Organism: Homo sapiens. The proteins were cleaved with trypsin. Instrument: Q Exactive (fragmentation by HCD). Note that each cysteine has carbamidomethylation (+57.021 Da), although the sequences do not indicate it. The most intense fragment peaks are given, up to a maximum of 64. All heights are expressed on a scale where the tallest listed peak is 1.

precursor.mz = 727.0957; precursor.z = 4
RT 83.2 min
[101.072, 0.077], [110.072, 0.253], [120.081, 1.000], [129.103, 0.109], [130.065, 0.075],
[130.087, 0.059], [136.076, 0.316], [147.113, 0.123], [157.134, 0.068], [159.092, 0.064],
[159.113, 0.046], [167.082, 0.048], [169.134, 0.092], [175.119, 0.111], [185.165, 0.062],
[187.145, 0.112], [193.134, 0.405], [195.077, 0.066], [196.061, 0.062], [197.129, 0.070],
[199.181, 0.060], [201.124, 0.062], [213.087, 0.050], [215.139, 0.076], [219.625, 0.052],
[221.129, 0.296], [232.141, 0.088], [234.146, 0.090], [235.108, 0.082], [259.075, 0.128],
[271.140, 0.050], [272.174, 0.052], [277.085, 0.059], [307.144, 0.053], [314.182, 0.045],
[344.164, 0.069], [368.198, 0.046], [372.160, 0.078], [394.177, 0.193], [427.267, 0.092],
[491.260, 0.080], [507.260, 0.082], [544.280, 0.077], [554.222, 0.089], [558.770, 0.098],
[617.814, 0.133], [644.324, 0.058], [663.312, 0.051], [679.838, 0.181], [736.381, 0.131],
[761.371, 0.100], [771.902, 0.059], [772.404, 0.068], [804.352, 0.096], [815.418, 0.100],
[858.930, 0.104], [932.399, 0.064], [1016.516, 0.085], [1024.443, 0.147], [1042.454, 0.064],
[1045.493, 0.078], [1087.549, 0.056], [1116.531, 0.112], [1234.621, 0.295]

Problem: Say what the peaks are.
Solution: imm(Q) at 101.072 | imm(H) at 110.072 | imm(F) at 120.081 | y1-18 at 129.103 | y1-17 at 130.087 | y1 at 147.113 | b2-64 at 213.087 | y2 at 234.146 | int. FS at 235.108 | b2-18 at 259.075 | b2 at 277.085 | int. K(+114.04)A at 314.182 | b3-18 at 372.160 | y3 at 394.177 | int. ALK(+114.04) at 427.267 | y11^3+ at 491.260 | y4 at 507.260 | y9^2+ at 558.770 | y5 at 644.324 | y10^2+ at 679.838 | y11^2+ at 736.381 | y12^2+ at 771.902 | y12^2+ isotope at 772.404 | y6 at 804.352 | y13^2+ at 815.418 | y14^2+ at 858.930 | b9-18 at 1024.443 | b9 at 1042.454 | y8 at 1045.493 | y9 at 1116.531

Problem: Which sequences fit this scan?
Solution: EM(+15.99)IVHSVDDFSSALK(+114.04)ALQCHICSK
Est. probability: 99%

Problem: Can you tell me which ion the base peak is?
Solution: m/z 120.081 is imm(F): the immonium ion of phenylalanine.